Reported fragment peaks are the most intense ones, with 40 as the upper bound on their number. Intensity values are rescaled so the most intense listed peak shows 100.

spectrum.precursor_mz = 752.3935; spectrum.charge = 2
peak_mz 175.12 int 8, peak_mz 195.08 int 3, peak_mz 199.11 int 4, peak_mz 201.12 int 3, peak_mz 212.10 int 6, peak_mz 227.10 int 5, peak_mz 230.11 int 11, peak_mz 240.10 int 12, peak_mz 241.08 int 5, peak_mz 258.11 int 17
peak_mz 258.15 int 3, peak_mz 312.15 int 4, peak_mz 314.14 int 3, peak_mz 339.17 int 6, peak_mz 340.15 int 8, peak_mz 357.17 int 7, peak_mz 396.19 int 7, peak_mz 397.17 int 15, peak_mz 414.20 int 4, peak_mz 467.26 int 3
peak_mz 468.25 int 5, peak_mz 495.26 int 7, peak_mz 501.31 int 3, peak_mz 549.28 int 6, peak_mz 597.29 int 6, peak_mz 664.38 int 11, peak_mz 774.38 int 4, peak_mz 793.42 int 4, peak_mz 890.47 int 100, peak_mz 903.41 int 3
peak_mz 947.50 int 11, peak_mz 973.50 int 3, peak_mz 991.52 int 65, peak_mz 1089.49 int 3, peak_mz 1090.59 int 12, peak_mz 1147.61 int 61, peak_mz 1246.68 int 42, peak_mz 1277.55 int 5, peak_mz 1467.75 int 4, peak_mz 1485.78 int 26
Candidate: QEVGVTPEYAALAR (99%)
PTMs: none
Calculated mass: 1502.7729 Da
Error: -0.3 ppm
Intensity explained: 83%
Observed mass: 1502.772 Da
Order not fixed by the main ion series: Q1-E2, A10-A13
Marked peaks:
m/z 175.12: y1
m/z 199.11: internal TP
m/z 201.12: internal VT
m/z 227.10: internal PE
m/z 230.11: a2
m/z 240.10: b2-18
m/z 241.08: b2-17
m/z 258.11: b2
m/z 258.15: internal GVT
m/z 339.17: b3-18
m/z 340.15: b3-17
m/z 357.17: b3
m/z 396.19: b4-18
m/z 397.17: b4-17
m/z 414.20: b4
m/z 495.26: b5-18
m/z 501.31: y5
m/z 597.29: b6-17
m/z 664.38: y6
m/z 793.42: y7
m/z 890.47: y8
m/z 973.50: y9-18
m/z 991.52: y9
m/z 1090.59: y10
m/z 1147.61: y11
m/z 1246.68: y12

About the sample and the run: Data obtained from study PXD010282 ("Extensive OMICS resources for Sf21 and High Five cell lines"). Species in the dataset: Spodoptera frugiperda and Trichoplusia ni. The sample: strain: High Five; material: cells; extract: tryptic peptides, high pH reversed-phase prefractionated; method: MaxQuant Andromeda peak list, HCD FTMS. Protease for the digest: trypsin. Multiply charged fragments may be listed at their singly charged m/z, since the data were charge-deconvoluted.